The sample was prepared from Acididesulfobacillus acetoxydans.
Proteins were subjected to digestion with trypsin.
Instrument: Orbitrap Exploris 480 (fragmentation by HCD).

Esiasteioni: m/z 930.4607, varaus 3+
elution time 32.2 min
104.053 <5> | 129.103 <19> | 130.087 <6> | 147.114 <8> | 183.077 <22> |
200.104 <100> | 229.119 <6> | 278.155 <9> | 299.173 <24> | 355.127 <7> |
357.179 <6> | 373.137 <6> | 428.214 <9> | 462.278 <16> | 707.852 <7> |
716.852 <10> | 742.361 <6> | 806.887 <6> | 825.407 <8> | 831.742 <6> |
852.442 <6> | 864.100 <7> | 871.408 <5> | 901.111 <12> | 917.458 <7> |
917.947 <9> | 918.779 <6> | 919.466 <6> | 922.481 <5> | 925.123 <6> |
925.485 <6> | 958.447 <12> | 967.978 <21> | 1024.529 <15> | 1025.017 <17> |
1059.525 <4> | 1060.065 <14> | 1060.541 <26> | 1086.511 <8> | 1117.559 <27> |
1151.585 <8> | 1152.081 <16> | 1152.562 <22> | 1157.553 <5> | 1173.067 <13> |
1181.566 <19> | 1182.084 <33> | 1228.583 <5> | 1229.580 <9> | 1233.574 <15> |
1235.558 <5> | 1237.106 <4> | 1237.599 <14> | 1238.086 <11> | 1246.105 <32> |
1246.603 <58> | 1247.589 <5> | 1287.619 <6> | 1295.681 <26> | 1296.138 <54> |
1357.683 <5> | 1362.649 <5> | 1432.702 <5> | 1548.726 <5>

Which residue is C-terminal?
Lysine (K).

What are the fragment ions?
m/z 147.114: y1 +K
m/z 278.155: y2 +M
m/z 462.278: y4 +AL
m/z 871.408: y7 +YMD
m/z 958.447: y8 +S
m/z 1086.511: y9 +Q
m/z 1233.574: y10 +F
m/z 1432.702: y12 +AK
m/z 716.852: y12(2+)
m/z 917.458: y16(2+)
m/z 967.978: y17(2+) +T
m/z 1024.529: y18(2+) +L
m/z 1117.559: y20(2+) +DA
m/z 1181.566: y21(2+) +Q
m/z 1246.105: y22(2+) +E
m/z 864.100: y23(3+) +V
m/z 200.104: b2 +AQ
m/z 299.173: b3 +V
m/z 428.214: b4 +E
m/z 1357.683: b13
m/z 852.442: b16(2+) +AKF
m/z 129.103: y1-18
m/z 130.087: y1-17
m/z 707.852: y12-18(2+)
m/z 1173.067: y21-17(2+)
m/z 1237.106: y22-18(2+)
m/z 1237.599: y22-17(2+)
m/z 183.077: b2-17
m/z 1247.589: b23-18(2+)
m/z 229.119: VE internal
m/z 355.127: EQD-18 internal
m/z 357.179: QVE internal
m/z 373.137: EQD internal
m/z 104.053: M immonium
m/z 1246.603: y22(2+) 13C

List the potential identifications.
AQVEQDALTSAKDAKFQSYMDALMK
Conf.: confident, 99%